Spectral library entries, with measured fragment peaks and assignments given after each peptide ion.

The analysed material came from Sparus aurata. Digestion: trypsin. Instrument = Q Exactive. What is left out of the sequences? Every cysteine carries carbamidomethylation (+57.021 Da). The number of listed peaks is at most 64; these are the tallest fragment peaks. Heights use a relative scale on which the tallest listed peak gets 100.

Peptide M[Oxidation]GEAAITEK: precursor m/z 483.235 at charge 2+
70.066	66	?
72.082	49	?
74.061	59	imm. T
84.045	29	imm. E-H2O
84.082	60	imm. K-NH3
86.097	100	imm. L/I
87.056	9	?
92.653	15	?
92.656	16	?
101.072	15	?
102.056	36	imm. E
110.072	23	?
113.072	9	?
115.087	10	?
129.103	63	y1-H2O
130.087	27	y1-NH3
138.055	17	?
141.066	14	b2-CH4SO
143.082	10	?
143.118	8	?
147.113	67	y1
155.082	10	?
159.092	9	?
169.134	17	?
173.093	17	?
173.129	9	?
175.120	15	?
180.102	10	?
180.114	12	?
181.098	19	?
185.129	12	?
187.072	10	?
197.129	9	?
201.088	18	?
205.065	31	b2
208.109	24	?
209.093	18	?
217.138	13	?
240.135	11	?
242.114	11	?
244.166	18	?
258.145	18	y2-H2O
270.110	22	b3-CH4SO
276.155	13	y2
330.113	10	?
334.108	14	b3
339.131	8	?
371.203	10	?
377.204	47	y3
388.118	10	?
412.184	11	b5-CH4SO
432.221	8	?
450.758	15	?
451.236	49	precursor-CH4SO(2+)
474.719	8	precursor-NH3(2+)
490.290	10	y4
561.326	15	y5
632.360	28	y6
644.345	8	?
677.398	10	?
699.376	8	?
720.416	9	?
818.426	11	y8
828.409	9	?
Conf.: 99%